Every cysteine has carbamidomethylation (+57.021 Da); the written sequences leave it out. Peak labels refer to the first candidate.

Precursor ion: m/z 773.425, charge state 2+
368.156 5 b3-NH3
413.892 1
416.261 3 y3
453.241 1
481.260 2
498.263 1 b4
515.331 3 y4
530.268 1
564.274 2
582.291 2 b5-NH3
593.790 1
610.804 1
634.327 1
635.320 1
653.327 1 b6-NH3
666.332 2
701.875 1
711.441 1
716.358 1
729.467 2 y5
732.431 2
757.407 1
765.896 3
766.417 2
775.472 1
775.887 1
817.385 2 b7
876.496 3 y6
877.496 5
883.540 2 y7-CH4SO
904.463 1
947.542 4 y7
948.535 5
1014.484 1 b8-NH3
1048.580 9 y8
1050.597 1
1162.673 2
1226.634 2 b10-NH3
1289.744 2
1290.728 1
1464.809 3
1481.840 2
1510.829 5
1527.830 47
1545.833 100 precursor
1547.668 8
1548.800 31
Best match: QQQLTAM[+15.9949]K[+86.0368]VIQR
Conf.: long shot
Could also be: QQQLTAM[+15.9949]K[+86.0368]VLQR, long shot
Mass alone cannot separate the I and L versions.

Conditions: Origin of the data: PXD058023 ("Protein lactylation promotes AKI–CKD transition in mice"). Organism(s): Mus musculus. Recorded for this sample: material: kidney. The proteins underwent trypsin digestion. The spectra were recorded on timsTOF Pro. These are deconvoluted peaks, so an ion of higher charge, the precursor included, can appear at its 1+ m/z.